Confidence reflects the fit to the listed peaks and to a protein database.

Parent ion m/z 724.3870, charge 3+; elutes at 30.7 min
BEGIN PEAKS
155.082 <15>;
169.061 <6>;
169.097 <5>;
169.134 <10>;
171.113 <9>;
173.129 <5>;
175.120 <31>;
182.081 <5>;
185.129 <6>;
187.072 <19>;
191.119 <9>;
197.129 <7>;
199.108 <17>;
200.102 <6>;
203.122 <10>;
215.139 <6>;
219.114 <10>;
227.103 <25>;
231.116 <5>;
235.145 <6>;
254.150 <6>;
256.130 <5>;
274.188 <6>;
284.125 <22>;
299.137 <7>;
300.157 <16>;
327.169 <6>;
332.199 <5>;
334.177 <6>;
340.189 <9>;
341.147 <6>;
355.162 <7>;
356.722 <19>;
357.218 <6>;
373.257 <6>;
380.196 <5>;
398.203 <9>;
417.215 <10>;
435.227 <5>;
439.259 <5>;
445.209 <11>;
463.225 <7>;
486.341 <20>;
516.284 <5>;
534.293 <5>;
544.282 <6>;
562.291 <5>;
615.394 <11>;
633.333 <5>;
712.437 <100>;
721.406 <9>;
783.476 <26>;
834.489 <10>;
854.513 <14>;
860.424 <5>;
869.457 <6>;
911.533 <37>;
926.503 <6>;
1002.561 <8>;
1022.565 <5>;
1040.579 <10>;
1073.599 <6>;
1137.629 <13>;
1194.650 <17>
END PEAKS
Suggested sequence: EGLYVASGTVGPEGAAPELVVR - 99%
PTMs: none
Error: +5.6 ppm
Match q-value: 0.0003
Taxon: Nitrospira moscoviensis
Ion assignments: y1 +R (175.120), y2 +V (274.188), y3 +V (373.257), y4 +L (486.341), y6 +PE (712.437), y6²⁺ (356.722), y7 +A (783.476), y8 +A (854.513), y9 +G (911.533), y10 +E (1040.579), y11 +P (1137.629), y12 +G (1194.650), b2 +EG (187.072), b3 +L (300.157), b4 +Y (463.225), b5 +V (562.291), b6 +A (633.333), y10-H2O (1022.565), b2-H2O (169.061), b4-H2O (445.209), b5-H2O (544.282), b9-H2O (860.424), a4 (435.227), a5 (534.293), internal-GP (155.082), internal-AP (169.097), internal-GL (171.113), internal-PE-CO (199.108), internal-GAA (200.102), internal-PE (227.103), internal-VGP (254.150), internal-GPE (284.125), internal-GLY (334.177), internal-PEL (340.189), internal-GPEG (341.147), internal-PEGA (355.162), internal-PELV (439.259)

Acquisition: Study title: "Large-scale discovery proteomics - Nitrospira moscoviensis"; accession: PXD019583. Sample species: Nitrospira moscoviensis. Conditions of this sample: strain: M-1; genome: NZ_CP011801.1; material: cells; medium: NOB mineral salts medium with nitrite; setting: membrane bioreactor, steady state; extract: membrane protein fraction (DDM solubilised). Protease for the digest: trypsin. Acquisition was done on Q Exactive.